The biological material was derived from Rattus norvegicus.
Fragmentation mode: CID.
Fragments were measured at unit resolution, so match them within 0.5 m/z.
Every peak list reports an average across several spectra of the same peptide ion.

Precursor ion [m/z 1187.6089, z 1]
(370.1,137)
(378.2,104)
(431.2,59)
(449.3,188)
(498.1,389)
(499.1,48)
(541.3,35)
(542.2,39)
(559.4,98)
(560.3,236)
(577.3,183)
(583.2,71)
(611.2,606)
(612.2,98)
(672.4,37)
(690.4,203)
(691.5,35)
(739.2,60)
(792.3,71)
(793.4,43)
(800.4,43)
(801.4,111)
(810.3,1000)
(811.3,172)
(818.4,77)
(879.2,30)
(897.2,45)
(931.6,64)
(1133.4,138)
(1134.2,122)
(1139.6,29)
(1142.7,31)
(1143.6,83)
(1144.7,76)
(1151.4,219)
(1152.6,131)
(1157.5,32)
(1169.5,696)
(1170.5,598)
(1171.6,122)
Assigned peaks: 378.2 [y_4+] | 449.3 [y_5+ +A] | 577.3 [y_6+ +Q] | 690.4 [y_7+ +I] | 818.4 [y_8+ +Q] | 370.1 [b_3+ +C[+39.9949]LL] | 498.1 [b_4+ +Q] | 611.2 [b_5+ +I] | 810.3 [b_7+ +QA] | 559.4 [y_6-H2O+] | 560.3 [y_6-NH3+] | 801.4 [y_8-NH3+] | 792.3 [b_7-H2O+] | 1169.5 [parent-H2O+] | 499.1 [b_4+ isotope] | 612.2 [b_5+ isotope] | 691.5 [y_7+ isotope] | 793.4 [b_7-H2O+ isotope] | 811.3 [b_7+ isotope]
Top candidate: C[+39.9949]LLQIQASSGK (99%)
Modifications: cyclised carbamidomethylation on C1
Intensity explained: 69%
Backbone bonds with an ion: 5 of 10
Taxon: Rattus norvegicus
Stretches of unproven order: C1-L3, S8-K11